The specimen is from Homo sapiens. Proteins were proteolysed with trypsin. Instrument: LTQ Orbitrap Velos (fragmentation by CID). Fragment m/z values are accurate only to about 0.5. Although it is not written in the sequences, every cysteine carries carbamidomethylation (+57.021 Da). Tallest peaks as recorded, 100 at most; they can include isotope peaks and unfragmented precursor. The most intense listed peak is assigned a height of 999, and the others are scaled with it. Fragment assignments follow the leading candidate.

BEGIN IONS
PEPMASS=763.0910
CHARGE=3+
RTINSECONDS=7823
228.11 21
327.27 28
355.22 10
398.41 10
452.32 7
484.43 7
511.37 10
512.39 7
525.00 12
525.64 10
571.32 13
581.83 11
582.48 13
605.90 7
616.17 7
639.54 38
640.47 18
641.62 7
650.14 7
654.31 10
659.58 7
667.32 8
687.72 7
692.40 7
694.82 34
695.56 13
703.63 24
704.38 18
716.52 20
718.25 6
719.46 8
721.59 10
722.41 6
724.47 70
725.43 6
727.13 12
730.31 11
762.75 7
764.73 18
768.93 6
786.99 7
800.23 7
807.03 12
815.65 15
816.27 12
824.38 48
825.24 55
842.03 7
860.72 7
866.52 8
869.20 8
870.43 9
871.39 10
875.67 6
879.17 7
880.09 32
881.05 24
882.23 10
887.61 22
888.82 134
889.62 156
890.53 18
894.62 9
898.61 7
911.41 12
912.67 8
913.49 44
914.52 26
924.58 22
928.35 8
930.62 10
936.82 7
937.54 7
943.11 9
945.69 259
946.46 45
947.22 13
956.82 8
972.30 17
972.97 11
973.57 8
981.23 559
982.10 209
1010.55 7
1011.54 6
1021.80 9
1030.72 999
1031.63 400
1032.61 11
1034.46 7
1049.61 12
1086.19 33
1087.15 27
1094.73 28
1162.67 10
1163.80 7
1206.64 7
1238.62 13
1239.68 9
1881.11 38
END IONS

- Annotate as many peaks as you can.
  228.11 [b2] | 327.27 [b3] | 639.54 [y11^2] | 703.63 [y12^2] | 824.38 [y14^2] | 880.09 [y15-H2O^2] | 888.82 [y15^2] | 913.49 [y8] | 914.52 [y8 isotope] | 945.69 [y16^2] | 981.23 [y17^2] | 1030.72 [y18^2] | 1094.73 [y19^2]

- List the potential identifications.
  VQVALEELQDLK[Label:13C(6)15N(2)]GVWSELSK[Label:13C(6)15N(2)] (high)

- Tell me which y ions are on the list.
  y8, y11, y12, y14, y15, y16, y17, y18 and y19.

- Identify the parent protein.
  Cytoplasmic dynein 1 heavy chain 1 (DYNC1H1, Q14204), residues 1319 to 1338.

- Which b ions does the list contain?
  b2 and b3.

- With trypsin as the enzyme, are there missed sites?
  No missed sites.